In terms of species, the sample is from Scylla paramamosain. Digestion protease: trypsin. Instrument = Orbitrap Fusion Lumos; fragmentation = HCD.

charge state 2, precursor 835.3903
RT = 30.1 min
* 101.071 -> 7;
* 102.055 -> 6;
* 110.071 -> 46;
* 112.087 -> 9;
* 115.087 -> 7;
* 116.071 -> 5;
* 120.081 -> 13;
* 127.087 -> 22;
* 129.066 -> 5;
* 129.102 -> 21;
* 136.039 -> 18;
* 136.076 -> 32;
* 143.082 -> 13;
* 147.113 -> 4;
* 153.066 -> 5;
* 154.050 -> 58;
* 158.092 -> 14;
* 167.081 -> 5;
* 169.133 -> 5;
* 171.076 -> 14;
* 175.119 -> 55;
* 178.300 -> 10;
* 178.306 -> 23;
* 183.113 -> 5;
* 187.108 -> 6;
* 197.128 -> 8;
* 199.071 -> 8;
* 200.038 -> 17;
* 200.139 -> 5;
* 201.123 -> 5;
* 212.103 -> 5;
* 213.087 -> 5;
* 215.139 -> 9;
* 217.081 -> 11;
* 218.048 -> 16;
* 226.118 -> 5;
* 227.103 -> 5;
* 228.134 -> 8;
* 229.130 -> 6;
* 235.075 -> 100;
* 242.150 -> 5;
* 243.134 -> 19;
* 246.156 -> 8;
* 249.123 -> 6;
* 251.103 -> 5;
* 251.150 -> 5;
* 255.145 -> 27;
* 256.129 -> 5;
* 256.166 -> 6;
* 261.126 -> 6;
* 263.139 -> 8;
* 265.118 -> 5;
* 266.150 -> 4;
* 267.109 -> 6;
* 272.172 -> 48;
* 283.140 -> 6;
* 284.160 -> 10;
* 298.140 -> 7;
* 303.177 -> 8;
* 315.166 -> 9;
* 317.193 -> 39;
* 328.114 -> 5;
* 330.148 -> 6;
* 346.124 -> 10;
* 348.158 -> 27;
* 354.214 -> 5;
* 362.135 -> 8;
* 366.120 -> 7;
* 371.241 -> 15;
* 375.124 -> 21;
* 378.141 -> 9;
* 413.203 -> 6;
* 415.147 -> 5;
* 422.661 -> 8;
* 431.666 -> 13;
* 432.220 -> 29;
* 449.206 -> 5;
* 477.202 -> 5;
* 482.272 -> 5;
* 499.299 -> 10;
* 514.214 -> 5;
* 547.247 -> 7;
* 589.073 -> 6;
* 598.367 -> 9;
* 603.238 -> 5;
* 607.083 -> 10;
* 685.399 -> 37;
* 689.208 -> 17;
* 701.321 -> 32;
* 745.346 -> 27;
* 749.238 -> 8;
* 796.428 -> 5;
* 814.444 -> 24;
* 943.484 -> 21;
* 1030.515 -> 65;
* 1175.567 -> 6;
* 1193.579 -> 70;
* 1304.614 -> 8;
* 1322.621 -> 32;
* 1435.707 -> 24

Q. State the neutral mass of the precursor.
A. Multiplying (m/z − 1.00728) by 2 gives a neutral mass of 1668.766 Da.

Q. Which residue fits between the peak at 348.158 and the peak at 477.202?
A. Between the peaks lies a gap of 129.044, matching glutamate (E), for which the residue mass is 129.043.

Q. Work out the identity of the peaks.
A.
- Q immonium, 101.071
- E immonium, 102.055
- R-NH3 immonium, 112.087
- Y immonium, 136.076
- y1-NH3, 158.092
- internal-VP-CO, 169.133
- b2-CH4SO, 171.076
- y1, 175.119
- internal-SV, 187.108
- internal-VP, 197.128
- internal-SE-H2O, 199.071
- internal-VQ-CO, 200.139
- internal-LE-CO, 215.139
- internal-SE, 217.081
- internal-VQ, 228.134
- b2, 235.075
- internal-LE, 243.134
- internal-YS, 251.103
- y2-NH3, 255.145
- internal-M(ox)L, 261.126
- y2, 272.172
- b3-CH4SO, 284.160
- internal-SVQ, 315.166
- internal-SEE-H2O, 328.114
- b3-H2O, 330.148
- internal-SEE, 346.124
- b3, 348.158
- y3-NH3, 354.214
- y3, 371.241
- b4-CH4SO, 413.203
- a4, 449.206
- b4, 477.202
- y4-NH3, 482.272
- y4, 499.299
- y5, 598.367
- y6, 685.399
- y7-H2O, 796.428
- y7, 814.444
- y8, 943.484
- y9, 1030.515
- y10-H2O, 1175.567
- y10, 1193.579
- y11-H2O, 1304.614
- y11, 1322.621
- y12, 1435.707

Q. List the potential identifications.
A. SM(ox)LEYSEESVQVPR
Estimated confidence: 99%

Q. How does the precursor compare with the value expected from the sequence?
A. The calculated m/z is 835.3905, so the error is -0.3 ppm.

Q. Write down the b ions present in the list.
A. b2, b3 and b4.

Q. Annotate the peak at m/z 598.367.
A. m/z 598.367 is due to y5, that is, the last 5 residues (VQVPR), charge 1+.

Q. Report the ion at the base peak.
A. The ion b2 accounts for m/z 235.075: the first 2 residues (SM), charge 1+.